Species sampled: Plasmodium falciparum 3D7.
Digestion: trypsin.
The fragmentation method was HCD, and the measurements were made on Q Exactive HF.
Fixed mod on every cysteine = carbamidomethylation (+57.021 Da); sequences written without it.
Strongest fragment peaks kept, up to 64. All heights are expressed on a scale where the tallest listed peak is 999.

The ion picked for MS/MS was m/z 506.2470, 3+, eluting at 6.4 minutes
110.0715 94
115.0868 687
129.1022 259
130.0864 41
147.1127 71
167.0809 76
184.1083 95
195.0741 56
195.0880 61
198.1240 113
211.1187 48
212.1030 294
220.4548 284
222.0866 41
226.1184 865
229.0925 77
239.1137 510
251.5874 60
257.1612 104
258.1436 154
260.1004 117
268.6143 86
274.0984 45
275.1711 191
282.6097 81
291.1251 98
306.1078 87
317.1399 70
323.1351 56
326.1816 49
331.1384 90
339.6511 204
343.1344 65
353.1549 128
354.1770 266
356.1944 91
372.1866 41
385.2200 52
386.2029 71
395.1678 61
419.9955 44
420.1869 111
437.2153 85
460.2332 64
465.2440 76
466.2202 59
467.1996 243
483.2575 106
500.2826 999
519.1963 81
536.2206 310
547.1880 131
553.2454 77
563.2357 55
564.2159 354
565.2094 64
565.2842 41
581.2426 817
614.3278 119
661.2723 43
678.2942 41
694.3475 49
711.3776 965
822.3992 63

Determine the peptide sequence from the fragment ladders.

At charge 3+, a precursor m/z of 506.2470 gives a neutral mass of 1515.719 Da.

y series, C-terminal end first, starting from the mass of water plus a proton (19.018):
y1 147.1127: +128.0949 = K
y2 275.1711: +128.0584 = Q
y4 500.2826: +225.1115 = a gap, perhaps P + Q
y5 614.3278: +114.0452 = N
y6 711.3776: +97.0498 = P
Spacing between the final y ion and MH+: 805.35 = a gap, not read here

b ladder, read from the N-terminal end, beginning with a proton (1.007):
b2 239.1137: +238.1064 = a gap, perhaps H + T
b3 353.1549: +114.0412 = N
b4 467.1996: +114.0447 = N
b5 581.2426: +114.0430 = N
b6 678.2942: +97.0516 = P

The complement of y 711.3776 lies 128.06 from b 678.2942: Q

That gives [238.1064]NNNPQPN[225.1115]QK; these steps do not settle the rest.

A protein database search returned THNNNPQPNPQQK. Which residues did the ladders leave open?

Gap 238.1064 -> TH (238.107)
Gap 225.1115 -> PQ (225.111)
Calculated mass 1515.718 Da; observed 1515.719 Da.

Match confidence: 99%
Fragment assignments: 500.2826 y4; 711.3776 y6; 226.1184 int(PQ); 581.2426 b5; 239.1137 b2; 564.2159 b5-NH3; 212.1030 int(NP); 354.1770 int(PQQ); 129.1022 y1-H2O; 467.1996 b4; 339.6511 b6²⁺; 275.1711 y2; 258.1436 y2-NH3; 353.1549 b3; 614.3278 y5; 198.1240 int(PQ-CO); 483.2575 y4-NH3; 257.1612 y2-H2O; 291.1251 b5²⁺; 184.1083 int(NP-CO); 110.0715 Imm-H; 356.1944 y6²⁺; 331.1384 b6-NH3²⁺; 437.2153 int(NPQP); 282.6097 b5-NH3²⁺; 553.2454 a5; 229.0925 int(NN); 147.1127 y1; 386.2029 y3-NH3; 343.1344 int(NNN); 460.2332 y8-NH3²⁺; 395.1678 b7-NH3²⁺; 563.2357 b5-H2O; 385.2200 y3-H2O; 694.3475 y6-NH3; 211.1187 a2; 661.2723 b6-NH3; 130.0864 y1-NH3; 678.2942 b6